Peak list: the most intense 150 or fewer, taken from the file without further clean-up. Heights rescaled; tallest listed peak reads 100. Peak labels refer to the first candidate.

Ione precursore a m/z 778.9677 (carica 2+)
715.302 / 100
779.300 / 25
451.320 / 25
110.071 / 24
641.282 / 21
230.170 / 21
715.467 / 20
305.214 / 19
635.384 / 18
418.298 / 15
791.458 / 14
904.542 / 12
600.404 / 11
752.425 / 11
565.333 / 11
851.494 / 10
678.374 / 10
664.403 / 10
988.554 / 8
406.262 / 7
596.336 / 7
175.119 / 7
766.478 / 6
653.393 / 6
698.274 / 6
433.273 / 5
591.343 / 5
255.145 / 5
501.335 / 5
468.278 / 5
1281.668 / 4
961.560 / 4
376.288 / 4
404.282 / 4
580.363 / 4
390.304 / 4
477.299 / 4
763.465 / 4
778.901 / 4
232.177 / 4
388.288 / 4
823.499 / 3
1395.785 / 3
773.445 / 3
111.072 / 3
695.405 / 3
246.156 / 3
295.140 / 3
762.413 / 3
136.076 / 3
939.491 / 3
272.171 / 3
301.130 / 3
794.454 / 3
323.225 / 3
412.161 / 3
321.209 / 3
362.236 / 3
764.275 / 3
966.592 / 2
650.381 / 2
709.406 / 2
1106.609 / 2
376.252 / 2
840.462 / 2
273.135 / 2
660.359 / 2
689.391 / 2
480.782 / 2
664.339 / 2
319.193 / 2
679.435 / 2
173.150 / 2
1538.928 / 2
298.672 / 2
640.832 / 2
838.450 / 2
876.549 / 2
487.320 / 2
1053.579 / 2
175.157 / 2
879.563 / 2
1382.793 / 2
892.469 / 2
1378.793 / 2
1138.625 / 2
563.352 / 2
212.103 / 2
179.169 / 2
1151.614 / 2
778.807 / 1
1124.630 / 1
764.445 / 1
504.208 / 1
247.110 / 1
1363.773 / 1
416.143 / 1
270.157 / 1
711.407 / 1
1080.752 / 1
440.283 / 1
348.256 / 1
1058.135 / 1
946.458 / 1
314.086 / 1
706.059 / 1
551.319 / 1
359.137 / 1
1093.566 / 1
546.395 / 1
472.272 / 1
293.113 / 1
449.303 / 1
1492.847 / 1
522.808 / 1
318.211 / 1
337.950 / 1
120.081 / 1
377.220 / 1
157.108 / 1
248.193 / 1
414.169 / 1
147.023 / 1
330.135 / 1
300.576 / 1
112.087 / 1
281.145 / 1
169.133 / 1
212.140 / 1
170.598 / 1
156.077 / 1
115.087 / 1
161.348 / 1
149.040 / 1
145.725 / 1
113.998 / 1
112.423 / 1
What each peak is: {"451.32": "y1", "305.21": "cleaved tag", "635.38": "y2-H2O", "791.46": "b5", "904.54": "b6", "678.37": "b4", "406.26": "b1", "766.48": "y3", "653.39": "y2", "591.34": "b3", "477.30": "b2", "763.47": "a5", "773.45": "b5-H2O", "966.59": "y5", "650.38": "a4", "1106.61": "b7", "660.36": "b4-H2O", "876.55": "a6", "879.56": "y4", "563.35": "a3", "440.28": "y4++", "449.30": "a2"}
Best hit: [TMTpro]-TANSLLW[Oxidation]K[TMTpro], 0.90
Modifications: a TMTpro tag on the N-terminus, oxidation on W7 and a TMTpro tag on K8
Theoretical neutral mass: 1555.9219 Da
Explained intensity: 23%
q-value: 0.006
From protein: Carboxylesterase 1D (Ces1d, Q8VCT4)
Location: 375-382
Organism: Mus musculus
Order not shown by the fragments: none

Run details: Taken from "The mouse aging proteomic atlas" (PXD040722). In terms of species, the sample is from Mus musculus. Recorded for this sample: strain: C57BL/6J; genotype: wild type; mixed in run: ages 6, 15, 24 and 30 months. enzyme=trypsin. Mass spectrometer used: Orbitrap Fusion Lumos.